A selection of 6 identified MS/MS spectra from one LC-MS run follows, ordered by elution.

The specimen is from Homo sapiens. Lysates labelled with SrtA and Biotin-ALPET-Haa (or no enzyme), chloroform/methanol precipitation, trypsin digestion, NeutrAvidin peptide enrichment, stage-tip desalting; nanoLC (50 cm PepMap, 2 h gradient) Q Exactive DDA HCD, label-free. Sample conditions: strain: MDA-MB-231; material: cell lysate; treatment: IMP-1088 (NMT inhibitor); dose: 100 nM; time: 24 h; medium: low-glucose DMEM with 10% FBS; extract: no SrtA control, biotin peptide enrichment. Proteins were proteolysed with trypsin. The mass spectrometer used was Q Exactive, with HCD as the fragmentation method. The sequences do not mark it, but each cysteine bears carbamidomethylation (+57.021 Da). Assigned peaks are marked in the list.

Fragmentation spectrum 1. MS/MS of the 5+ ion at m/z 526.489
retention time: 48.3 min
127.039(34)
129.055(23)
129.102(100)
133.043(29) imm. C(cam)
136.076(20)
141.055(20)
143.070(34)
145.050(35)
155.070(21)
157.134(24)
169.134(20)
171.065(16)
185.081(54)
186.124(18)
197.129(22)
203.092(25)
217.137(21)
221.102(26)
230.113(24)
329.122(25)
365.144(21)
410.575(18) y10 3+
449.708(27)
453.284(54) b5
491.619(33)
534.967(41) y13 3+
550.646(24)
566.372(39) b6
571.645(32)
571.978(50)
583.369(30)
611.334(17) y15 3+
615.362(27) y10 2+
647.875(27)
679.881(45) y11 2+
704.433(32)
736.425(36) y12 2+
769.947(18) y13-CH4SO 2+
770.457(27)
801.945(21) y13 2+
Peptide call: AGKPVICATQMLESM(ox)IKKPRPTR - probable, 90%
Monoisotopic mass: 2627.4074 Da
Explained intensity: 29%
Bond coverage: 7 of 22
Protein's organism: Homo sapiens

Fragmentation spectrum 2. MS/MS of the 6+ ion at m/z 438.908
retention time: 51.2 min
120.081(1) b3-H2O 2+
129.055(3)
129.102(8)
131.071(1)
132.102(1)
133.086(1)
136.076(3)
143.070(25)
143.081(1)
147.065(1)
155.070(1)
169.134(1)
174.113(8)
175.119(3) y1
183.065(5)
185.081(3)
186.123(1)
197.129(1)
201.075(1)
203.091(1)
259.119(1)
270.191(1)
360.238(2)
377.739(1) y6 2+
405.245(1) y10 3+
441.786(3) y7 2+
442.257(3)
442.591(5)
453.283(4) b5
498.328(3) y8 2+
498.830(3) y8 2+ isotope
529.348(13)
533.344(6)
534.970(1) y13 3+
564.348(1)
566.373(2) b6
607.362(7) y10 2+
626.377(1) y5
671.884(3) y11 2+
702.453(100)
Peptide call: AGKPVICATQM(ox)LESMIKKPRPTR - probable, 90%
Monoisotopic mass: 2627.4074 Da
Explained intensity: 14%
Bond coverage: 10 of 22
Protein's organism: Homo sapiens

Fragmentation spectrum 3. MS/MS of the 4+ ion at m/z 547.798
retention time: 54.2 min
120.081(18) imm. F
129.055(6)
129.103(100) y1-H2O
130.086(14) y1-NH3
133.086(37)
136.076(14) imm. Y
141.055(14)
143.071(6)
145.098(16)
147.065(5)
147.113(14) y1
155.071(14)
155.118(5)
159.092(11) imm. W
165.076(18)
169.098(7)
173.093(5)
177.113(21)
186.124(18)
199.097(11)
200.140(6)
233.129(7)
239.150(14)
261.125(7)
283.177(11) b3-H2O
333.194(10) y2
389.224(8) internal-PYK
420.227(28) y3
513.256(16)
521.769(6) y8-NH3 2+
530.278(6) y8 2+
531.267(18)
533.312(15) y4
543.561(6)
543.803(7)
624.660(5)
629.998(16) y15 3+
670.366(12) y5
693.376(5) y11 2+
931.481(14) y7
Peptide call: KTAPYKNVNIQNFHISWK - confident, 99%
Monoisotopic mass: 2187.1589 Da
Explained intensity: 53%
Bond coverage: 9 of 17
Protein's organism: Homo sapiens

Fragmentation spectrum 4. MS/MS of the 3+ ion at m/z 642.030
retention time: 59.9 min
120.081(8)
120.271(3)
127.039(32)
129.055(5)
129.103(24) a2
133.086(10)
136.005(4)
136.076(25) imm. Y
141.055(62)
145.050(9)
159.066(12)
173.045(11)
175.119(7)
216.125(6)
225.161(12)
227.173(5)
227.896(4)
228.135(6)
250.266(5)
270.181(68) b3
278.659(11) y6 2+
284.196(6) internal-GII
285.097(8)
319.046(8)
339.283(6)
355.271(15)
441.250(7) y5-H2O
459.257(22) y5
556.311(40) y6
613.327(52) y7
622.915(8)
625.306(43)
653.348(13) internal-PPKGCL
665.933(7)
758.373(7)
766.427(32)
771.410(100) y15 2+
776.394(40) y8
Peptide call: VGIIPPKGCLLYGPPGTGK - probable, 90%
Monoisotopic mass: 1923.0652 Da
Explained intensity: 55%
Bond coverage: 6 of 18
Protein's organism: Homo sapiens

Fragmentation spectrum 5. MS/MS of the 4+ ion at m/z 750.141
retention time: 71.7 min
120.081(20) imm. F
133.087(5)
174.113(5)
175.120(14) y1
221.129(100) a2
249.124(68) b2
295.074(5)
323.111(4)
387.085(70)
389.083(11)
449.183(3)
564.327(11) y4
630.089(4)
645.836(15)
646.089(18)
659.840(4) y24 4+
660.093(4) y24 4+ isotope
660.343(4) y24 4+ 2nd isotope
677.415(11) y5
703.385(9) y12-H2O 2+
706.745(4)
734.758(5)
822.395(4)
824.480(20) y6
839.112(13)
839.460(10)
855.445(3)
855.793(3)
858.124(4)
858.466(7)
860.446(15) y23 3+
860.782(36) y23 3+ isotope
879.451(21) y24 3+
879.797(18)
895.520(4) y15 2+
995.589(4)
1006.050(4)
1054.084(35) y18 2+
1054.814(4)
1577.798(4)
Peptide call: TFIGPGGNM(ox)PGYLRPETAQGIFLNFKR - probable, 90%
Monoisotopic mass: 2996.5331 Da
Explained intensity: 62%
Bond coverage: 9 of 26
Protein's organism: Homo sapiens

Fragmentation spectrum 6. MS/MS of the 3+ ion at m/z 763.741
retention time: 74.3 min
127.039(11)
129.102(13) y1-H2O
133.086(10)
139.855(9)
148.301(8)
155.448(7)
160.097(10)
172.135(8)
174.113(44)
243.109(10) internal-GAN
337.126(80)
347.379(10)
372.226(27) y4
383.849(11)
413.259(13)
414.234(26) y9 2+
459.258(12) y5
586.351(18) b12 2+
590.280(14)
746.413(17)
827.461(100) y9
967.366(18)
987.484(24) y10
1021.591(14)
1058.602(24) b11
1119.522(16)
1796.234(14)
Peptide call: GAIKFVLSGANIMCPGLTSPGAK - probable, 90%
Monoisotopic mass: 2288.2021 Da
Explained intensity: 45%
Bond coverage: 6 of 22